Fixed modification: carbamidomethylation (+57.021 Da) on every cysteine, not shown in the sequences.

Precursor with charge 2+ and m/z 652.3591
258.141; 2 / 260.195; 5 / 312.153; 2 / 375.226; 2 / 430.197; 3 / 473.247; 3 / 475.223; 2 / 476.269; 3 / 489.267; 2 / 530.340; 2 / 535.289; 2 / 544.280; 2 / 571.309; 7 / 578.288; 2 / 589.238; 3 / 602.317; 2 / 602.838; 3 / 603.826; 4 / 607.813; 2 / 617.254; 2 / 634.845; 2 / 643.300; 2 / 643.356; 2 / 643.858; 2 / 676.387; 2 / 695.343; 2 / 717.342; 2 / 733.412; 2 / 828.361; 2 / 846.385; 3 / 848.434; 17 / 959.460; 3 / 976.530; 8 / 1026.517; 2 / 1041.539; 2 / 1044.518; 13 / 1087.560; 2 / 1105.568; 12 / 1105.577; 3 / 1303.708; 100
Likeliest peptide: VVEKDGSLTDIK (99%)
Modifications: none | Chemical formula: C56H98N14O21 | Precursor mass error: +0.4 ppm | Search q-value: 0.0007 | Order not shown by the fragments: S7-L8, I11-K12
Peak assignments: 260.195 y2; 375.226 y3; 476.269 y4; 544.280 y10-H2O²⁺; 571.309 b5; 643.356 p-H2O²⁺; 643.858 p-NH3²⁺; 676.387 y6; 733.412 y7; 848.434 y8; 976.530 y9; 1026.517 b10-H2O; 1044.518 b10; 1087.560 y10-H2O; 1105.577 y10; 1303.708 p

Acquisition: Organism: Flavobacterium johnsoniae. Experimental condition: medium: CYE medium. For digestion, trypsin was used. Note that the instrument was timsTOF Pro.